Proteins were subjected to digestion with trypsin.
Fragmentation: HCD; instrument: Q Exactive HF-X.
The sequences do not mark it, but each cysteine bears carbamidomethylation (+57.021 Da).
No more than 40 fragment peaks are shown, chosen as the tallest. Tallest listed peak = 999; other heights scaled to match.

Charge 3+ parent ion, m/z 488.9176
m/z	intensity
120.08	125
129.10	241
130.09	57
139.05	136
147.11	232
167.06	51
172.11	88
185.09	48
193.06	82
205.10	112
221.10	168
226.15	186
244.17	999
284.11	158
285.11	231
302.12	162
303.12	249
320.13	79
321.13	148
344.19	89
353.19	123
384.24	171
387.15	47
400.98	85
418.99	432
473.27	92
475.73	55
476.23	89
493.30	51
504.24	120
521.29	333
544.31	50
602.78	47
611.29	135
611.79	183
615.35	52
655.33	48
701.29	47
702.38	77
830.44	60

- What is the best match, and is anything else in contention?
  1. LNRHPSMNGVDPK, probability 0.99

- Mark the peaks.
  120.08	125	?
129.10	241	y1-H2O
130.09	57	y1-NH3
139.05	136	?
147.11	232	y1
167.06	51	?
172.11	88	?
185.09	48	?
193.06	82	?
205.10	112	?
221.10	168	?
226.15	186	y2-H2O
244.17	999	y2
284.11	158	?
285.11	231	?
302.12	162	?
303.12	249	?
320.13	79	?
321.13	148	?
344.19	89	b6-H2O(2+)
353.19	123	b6(2+)
384.24	171	b3
387.15	47	?
400.98	85	?
418.99	432	?
473.27	92	?
475.73	55	b8(2+)
476.23	89	?
493.30	51	a4
504.24	120	b9(2+)
521.29	333	b4
544.31	50	?
602.78	47	b11-NH3(2+)
611.29	135	b11(2+)
611.79	183	?
615.35	52	?
655.33	48	?
701.29	47	?
702.38	77	?
830.44	60	?